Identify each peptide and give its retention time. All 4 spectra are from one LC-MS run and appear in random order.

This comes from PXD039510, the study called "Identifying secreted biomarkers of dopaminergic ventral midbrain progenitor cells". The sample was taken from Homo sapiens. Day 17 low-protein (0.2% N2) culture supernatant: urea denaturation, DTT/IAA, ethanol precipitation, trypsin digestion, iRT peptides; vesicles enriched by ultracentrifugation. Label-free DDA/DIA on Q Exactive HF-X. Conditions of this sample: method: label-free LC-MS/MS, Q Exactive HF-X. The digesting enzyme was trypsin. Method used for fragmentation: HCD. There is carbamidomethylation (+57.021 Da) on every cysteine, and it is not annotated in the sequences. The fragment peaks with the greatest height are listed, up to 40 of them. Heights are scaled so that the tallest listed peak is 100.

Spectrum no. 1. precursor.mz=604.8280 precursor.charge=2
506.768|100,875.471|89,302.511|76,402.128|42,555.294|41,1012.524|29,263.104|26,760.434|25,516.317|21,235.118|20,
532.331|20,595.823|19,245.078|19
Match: VPHDLDMLLR - high
Annotation: 532.331 = y4, 760.434 = y6, 875.471 = y7, 1012.524 = y8, 506.768 = y8++, 555.294 = y9++, 595.823 = p-H2O++, 235.118 = PH internal
Recorded at 83.5 min

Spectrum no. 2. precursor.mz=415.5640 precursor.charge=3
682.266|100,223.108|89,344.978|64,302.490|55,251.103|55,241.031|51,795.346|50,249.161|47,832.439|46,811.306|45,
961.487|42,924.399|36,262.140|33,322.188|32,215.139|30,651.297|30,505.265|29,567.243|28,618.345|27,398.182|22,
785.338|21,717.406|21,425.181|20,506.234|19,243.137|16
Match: VALEDVLKDDK - high
Annotation: 262.140 = y2, 505.265 = y4, 618.345 = y5, 717.406 = y6, 832.439 = y7, 961.487 = y8
Recorded at 70.6 min

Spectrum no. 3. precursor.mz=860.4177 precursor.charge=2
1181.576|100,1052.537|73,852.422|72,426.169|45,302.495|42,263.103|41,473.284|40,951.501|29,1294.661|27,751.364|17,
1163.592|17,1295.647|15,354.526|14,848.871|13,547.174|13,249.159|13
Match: FDYIETVTYDGIQR - high
Annotation: 473.284 = y4, 751.364 = y6, 852.422 = y7, 951.501 = y8, 1052.537 = y9, 1181.576 = y10, 1294.661 = y11, 263.103 = b2, 426.169 = b3, 1163.592 = y10-H2O
Recorded at 106.3 min

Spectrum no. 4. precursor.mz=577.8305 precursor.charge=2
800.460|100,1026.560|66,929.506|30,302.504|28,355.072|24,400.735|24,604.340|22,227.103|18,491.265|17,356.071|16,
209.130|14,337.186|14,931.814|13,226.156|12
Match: KPEPVLATGSR - high
Annotation: 491.265 = y5, 604.340 = y6, 800.460 = y8, 400.735 = y8++, 929.506 = y9, 1026.560 = y10, 226.156 = b2, 209.130 = b2-NH3, 337.186 = b3-H2O, 227.103 = PE internal
Recorded at 25.5 min